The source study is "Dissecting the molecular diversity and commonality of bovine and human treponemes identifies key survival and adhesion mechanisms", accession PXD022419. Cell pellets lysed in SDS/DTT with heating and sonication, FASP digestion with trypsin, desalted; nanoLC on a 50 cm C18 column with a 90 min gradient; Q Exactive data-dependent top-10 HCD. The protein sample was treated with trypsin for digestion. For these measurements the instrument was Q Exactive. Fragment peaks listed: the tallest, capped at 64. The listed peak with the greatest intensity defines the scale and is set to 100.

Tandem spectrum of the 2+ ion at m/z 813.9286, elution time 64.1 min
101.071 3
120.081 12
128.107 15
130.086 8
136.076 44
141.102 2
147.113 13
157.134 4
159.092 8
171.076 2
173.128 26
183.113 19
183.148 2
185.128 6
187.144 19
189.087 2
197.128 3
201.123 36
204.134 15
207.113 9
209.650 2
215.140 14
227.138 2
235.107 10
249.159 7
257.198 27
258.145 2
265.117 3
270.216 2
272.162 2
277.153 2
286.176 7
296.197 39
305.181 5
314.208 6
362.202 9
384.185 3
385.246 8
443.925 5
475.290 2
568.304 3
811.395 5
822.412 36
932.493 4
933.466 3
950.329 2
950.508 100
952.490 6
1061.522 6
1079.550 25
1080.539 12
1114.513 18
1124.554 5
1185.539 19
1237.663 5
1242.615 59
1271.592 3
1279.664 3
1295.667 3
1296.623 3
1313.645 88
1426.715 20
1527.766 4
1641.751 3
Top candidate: no peptide assigned
Observed mass: 1625.843 Da